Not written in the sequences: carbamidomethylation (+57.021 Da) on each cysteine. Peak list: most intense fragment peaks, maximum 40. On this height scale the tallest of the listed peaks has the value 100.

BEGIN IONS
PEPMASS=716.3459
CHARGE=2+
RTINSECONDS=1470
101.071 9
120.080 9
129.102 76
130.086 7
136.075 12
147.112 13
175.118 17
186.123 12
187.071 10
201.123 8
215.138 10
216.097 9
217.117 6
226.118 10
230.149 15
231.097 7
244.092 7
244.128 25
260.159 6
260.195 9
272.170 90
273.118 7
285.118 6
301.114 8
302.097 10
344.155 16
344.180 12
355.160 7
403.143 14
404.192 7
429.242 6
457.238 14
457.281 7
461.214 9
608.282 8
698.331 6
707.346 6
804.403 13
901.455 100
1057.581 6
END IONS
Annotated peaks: [(120.080, "imm(F)"), (129.102, "y_1-H2O"), (130.086, "y_1-NH3"), (147.112, "y_1"), (187.071, "b_2"), (302.097, "b_3"), (403.143, "b_4"), (404.192, "y_3"), (461.214, "y_4"), (608.282, "y_5"), (707.346, "y_6"), (804.403, "y_7"), (901.455, "y_8")]
Candidate sequences:
* ADDTKPPVFGPCK: very likely
Monoisotopic mass: 1430.6864 Da
Mass error: -6.4 ppm
Cleavages seen: 10 of 12
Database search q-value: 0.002
Protein: Fumarylacetoacetase (LOC116295459, A0A6P8HUT2)
Residues: 182-194
Order not shown by the fragments: A1-D2, P11-C12

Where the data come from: Origin (species): Actinia fragacea. Conditions of this sample: extract: SDT buffer protein extract, trypsin digest. Digestion was done with trypsin. Which instrument? Q Exactive HF.